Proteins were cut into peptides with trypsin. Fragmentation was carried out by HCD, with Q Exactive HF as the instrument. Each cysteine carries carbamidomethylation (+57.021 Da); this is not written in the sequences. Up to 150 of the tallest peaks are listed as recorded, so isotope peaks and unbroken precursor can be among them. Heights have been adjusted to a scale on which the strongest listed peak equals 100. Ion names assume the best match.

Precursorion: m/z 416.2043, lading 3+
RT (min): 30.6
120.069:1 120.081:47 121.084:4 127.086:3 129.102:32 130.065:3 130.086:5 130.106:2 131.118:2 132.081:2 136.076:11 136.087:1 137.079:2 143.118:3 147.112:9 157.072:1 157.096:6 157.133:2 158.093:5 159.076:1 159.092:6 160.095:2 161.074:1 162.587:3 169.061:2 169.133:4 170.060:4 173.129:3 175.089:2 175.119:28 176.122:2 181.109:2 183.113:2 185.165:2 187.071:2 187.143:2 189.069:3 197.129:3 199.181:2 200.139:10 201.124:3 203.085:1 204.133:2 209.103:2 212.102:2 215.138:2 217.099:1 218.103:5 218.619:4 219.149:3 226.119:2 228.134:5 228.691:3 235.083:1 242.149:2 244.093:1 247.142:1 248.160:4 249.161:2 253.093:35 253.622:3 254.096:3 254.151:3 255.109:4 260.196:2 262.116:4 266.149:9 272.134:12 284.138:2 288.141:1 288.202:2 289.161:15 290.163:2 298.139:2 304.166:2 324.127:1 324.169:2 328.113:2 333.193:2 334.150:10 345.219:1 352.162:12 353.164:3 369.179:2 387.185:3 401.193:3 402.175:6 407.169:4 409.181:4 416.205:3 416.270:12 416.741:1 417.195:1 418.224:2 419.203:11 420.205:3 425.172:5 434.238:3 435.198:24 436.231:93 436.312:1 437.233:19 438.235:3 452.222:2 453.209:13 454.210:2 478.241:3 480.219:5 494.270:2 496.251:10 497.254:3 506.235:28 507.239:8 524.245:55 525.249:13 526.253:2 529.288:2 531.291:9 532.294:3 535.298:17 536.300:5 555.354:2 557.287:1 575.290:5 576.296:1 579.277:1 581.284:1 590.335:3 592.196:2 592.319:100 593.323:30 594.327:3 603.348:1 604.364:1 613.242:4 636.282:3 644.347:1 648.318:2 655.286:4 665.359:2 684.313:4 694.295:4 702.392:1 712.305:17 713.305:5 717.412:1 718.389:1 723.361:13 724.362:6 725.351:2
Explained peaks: imm(F) 120.081; imm(F) isotope 121.084; int(GV-28) 129.102; int(GV-28) isotope 130.106; int(GV) 157.096; y1-17 158.093; int(MG-28) 161.074; int(VT-28) 173.129; int(AM-28) 175.089; y1 175.119; y1 isotope 176.122; int(VT-18) 183.113; int(MG) 189.069; int(VT) 201.124; int(AM) 203.085; b4-18^2+ 218.103; y3^2+ 218.619; int(VF-28) 219.149; b2-18 235.083; int(VF) 247.142; b2 253.093; b5-18^2+ 253.622; b2 isotope 254.096; int(FN) 262.116; y2-17 272.134; y2 289.161; y2 isotope 290.163; int(GVF) 304.166; a3 324.169; b3-18 334.150; b3 352.162; b3 isotope 353.164; int(DVTA) 387.185; p^3+ 416.205; y3-17 419.203; y3-17 isotope 420.205; b4-18 435.198; y3 436.231; y3 isotope 437.233; y3 2nd isotope 438.235; b4 453.209; b4 isotope 454.210; a5 496.251; a5 isotope 497.254; b5-18 506.235; b5-18 isotope 507.239; b5 524.245; b5 isotope 525.249; b5 2nd isotope 526.253; y4 535.298; y4 isotope 536.300; y5-17 575.290; y5-17 isotope 576.296; y5 592.319; y5 isotope 593.323; y5 2nd isotope 594.327; b6 655.286; a7 684.313; b7-18 694.295; b7 712.305; b7 isotope 713.305; y6 723.361; y6 isotope 724.362
Plausible peptides:
1) HDVTAMGVFNR 99%
Molecular formula: C53H83N17O16S | Intensity explained: 75% | Cleavages seen: 9 of 10 | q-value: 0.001 | Measured neutral mass: 1245.591 Da | Residues whose order the peaks leave open: H1-D2